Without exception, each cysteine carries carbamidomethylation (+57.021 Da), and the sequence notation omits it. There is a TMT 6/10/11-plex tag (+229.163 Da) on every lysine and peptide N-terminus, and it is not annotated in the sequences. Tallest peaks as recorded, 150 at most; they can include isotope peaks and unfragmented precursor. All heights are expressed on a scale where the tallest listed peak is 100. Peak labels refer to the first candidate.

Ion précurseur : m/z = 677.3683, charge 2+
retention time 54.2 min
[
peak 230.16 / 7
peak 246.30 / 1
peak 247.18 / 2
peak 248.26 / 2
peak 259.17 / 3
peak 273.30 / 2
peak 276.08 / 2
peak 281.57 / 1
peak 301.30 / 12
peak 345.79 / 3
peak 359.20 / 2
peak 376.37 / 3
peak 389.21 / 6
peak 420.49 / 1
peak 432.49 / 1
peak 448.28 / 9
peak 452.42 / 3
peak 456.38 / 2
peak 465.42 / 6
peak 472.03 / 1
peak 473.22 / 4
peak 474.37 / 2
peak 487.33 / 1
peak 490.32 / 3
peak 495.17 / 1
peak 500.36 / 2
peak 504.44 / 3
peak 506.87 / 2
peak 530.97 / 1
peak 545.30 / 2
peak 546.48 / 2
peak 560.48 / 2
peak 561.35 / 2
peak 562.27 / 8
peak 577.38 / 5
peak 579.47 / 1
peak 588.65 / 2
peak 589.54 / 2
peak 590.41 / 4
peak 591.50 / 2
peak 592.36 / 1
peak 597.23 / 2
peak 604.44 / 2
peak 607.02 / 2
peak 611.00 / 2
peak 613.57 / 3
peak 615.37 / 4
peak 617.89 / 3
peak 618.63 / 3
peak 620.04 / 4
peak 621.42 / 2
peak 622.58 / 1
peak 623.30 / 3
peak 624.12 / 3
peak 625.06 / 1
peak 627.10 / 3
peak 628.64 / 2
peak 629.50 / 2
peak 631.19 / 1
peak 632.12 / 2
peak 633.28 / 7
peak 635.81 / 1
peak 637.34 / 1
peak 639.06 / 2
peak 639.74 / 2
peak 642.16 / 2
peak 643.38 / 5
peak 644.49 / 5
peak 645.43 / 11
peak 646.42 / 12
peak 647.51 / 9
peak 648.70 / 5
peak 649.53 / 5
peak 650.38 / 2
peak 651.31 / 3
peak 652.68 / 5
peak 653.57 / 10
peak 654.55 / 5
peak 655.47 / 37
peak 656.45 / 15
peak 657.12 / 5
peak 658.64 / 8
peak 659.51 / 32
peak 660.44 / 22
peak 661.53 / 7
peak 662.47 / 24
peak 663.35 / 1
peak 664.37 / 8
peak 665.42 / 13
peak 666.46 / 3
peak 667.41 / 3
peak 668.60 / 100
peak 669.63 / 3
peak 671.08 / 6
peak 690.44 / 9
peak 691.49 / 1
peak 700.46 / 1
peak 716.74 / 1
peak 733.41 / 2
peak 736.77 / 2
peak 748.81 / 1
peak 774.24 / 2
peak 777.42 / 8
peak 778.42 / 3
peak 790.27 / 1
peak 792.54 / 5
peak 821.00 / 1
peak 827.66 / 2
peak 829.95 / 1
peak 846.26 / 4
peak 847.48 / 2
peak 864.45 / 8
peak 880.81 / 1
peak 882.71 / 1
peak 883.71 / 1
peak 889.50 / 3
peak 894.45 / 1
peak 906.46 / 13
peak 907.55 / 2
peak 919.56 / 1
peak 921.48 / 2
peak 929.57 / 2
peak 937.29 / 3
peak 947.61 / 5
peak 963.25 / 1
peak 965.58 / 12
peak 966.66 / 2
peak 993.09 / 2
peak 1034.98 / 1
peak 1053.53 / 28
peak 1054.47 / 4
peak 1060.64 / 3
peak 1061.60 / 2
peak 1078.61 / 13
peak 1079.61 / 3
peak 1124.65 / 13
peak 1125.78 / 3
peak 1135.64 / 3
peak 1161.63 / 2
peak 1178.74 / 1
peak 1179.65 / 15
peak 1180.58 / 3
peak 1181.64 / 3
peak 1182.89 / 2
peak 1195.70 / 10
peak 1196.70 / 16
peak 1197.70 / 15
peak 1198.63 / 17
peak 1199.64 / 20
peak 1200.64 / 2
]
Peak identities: 389.21: y3, 490.32: y4, 577.38: y5, 664.37: y6, 792.54: y7, 906.46: y8, 1053.53: y9, 301.30: b1, 448.28: b2, 562.27: b3, 690.44: b4, 777.42: b5, 864.45: b6, 965.58: b7, 1078.61: b8, 1179.65: b9, 259.17: y2-NH3, 646.42: y6-H2O, 889.50: y8-NH3, 545.30: b3-NH3, 1060.64: b8-H2O, 273.30: a1, 662.47: a4, 668.60: parent-H2O++, 691.49: b4 isotope, 778.42: b5 isotope, 907.55: y8 isotope, 966.66: b7 isotope, 1054.47: y9 isotope, 1079.61: b8 isotope, 1180.58: b9 isotope
Best match: AFNQSSTLTR [99%]
PTMs: only the fixed ones; Calculated monoisotopic mass: 1352.7251 Da; Error: -2.3 ppm; Matched intensity: 40%; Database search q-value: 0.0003; Neutral mass: 1352.722 Da

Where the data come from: The sample analysed here came from Homo sapiens. The peptides come from proteins digested with trypsin. The measurements used Orbitrap Fusion Lumos as the mass spectrometer and CID for fragmentation. Fragment tolerance: 0.5 m/z.